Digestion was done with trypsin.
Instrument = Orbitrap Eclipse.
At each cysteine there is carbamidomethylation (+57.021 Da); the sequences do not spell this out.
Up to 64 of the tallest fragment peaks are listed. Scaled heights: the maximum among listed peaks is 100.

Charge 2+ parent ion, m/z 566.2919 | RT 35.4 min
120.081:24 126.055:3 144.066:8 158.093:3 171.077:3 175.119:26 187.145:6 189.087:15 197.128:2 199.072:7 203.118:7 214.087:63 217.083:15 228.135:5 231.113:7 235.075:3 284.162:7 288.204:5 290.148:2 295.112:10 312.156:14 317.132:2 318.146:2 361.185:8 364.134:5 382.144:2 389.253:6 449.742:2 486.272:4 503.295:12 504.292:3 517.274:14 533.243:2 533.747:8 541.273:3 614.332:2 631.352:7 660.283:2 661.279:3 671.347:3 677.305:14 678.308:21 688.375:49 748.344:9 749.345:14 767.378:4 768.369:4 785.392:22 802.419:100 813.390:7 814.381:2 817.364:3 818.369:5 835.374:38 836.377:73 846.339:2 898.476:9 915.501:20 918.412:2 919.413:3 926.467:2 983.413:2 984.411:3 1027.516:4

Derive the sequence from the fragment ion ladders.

Precursor at m/z 566.2919 and 2+, hence neutral mass 1130.569 Da.

Here is the y series, read from the C-terminus and starting from water plus a proton (19.018):
y1 175.119: +156.101 = R
y2 288.204: +113.085 = L/I
y3 389.253: +101.049 = T
y4 503.295: +114.042 = N
y5 631.352: +128.057 = Q
y6 688.375: +57.023 = G
y7 802.419: +114.044 = N
y8 915.501: +113.082 = L/I
Going from the last y ion to the whole peptide (MH+): 216.08 = a gap consistent with D + T, or E + S

What the steps support is (216.08 Da)LNGQNTLR; they leave the rest open. L is written for L/I.

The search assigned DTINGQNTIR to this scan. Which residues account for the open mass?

216.08: DT, 216.075 by calculation
The whole peptide comes to 1130.568 Da, against 1130.569 measured.

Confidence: 99%
Fragment assignments: y1 +R at 175.119; y2 +I at 288.204; y3 +T at 389.253; y4 +N at 503.295; y5 +Q at 631.352; y6 +G at 688.375; y7 +N at 802.419; y8 +I at 915.501; b2 +DT at 217.083; y1-NH3 at 158.093; y4-NH3 at 486.272; y5-NH3 at 614.332; y6-NH3 at 671.347; y7-NH3 at 785.392; y8-NH3 at 898.476; y8-NH3^2+ at 449.742; b2-H2O at 199.072; b3-H2O at 312.156; a2 at 189.087; IN internal at 228.135
Probably co-isolated: FM[Oxidation]SACGVADR (2+), giving y2 at 290.148; b2 at 295.112; y3 at 361.185; b3 at 382.144; y5 at 517.274; y6 at 677.305; y7 at 748.344; y8 at 835.374